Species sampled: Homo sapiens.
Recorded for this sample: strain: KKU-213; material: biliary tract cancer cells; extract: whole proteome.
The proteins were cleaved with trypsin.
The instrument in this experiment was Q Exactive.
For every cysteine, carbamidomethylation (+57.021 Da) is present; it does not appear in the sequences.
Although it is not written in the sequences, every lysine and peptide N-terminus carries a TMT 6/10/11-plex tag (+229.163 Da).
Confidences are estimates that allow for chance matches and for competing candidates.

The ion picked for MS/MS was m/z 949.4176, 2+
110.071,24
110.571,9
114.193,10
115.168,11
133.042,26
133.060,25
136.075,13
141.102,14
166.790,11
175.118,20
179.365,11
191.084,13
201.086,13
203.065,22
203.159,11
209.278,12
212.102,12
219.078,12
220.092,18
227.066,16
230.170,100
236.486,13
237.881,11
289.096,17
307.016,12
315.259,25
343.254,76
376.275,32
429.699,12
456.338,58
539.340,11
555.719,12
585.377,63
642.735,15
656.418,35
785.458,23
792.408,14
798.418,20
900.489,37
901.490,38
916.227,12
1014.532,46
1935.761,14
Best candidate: LIEAEDNMNCQMSN
Estimated confidence: 0.99
Close rivals: none close
Mods: only the fixed ones
Monoisotopic mass: 1896.8219 Da
Matched intensity: 65%
Cleavages seen: 9 of 13
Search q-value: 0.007
From protein: Small nuclear ribonucleoprotein Sm D3 (SNRPD3, P62318)
Observed mass: 1896.821 Da
Cleavage: one end was not made by the enzyme
Fragment matches: 133.042 is immonium C(cam); 133.060 is y1+; 191.084 is int(MS-CO); 201.086 is int(EA); 203.065 is y2-NH3+; 219.078 is int(MS); 220.092 is y2+; 230.170 is intact tag; 289.096 is int(CQ); 315.259 is a1+; 343.254 is b1+; 456.338 is b2+; 585.377 is b3+; 656.418 is b4+; 785.458 is b5+; 900.489 is b6+; 901.490 is b6+ isotope; 1014.532 is b7+